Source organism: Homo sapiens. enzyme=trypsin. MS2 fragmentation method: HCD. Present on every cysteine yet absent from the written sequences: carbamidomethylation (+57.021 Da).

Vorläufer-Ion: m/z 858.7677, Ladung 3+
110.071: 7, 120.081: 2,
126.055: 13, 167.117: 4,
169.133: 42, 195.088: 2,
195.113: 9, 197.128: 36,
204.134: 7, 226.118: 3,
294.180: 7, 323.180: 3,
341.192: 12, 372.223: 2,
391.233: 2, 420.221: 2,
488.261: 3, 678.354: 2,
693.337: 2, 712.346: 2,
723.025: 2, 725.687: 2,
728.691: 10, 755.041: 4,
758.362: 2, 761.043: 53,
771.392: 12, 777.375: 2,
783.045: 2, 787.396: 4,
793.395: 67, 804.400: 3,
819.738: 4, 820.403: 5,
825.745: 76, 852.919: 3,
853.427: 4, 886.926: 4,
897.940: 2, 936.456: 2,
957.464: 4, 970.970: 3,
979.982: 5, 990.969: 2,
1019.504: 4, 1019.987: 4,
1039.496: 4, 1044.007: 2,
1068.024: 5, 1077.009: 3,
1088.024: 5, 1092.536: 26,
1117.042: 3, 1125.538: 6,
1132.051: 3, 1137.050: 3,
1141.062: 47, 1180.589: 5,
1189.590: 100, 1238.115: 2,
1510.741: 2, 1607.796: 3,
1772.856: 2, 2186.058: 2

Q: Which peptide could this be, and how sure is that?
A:
- VPPPPQSVSMAEQLRGEPWFHGK: 99%

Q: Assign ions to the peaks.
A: 110.07 (immonium H), 120.08 (immonium F), 167.12 (int(PP-CO)), 169.13 (a2), 195.09 (int(HG)), 195.11 (int(PP)), 197.13 (b2), 204.13 (y2), 226.12 (int(PQ)), 294.18 (b3), 323.18 (y3-H2O), 341.19 (y3), 391.23 (b4), 420.22 (int(PPPQ)), 488.26 (y4), 761.04 (y20+++), 771.39 (y6), 793.40 (y21+++), 825.75 (y22+++), 886.93 (y15++), 936.46 (y16++), 957.46 (y8), 970.97 (y17-H2O++), 979.98 (y17++), 1092.54 (y19++), 1132.05 (y20-H2O++), 1141.06 (y20++), 1180.59 (y21-H2O++), 1189.59 (y21++), 1238.12 (y22++), 1772.86 (y15)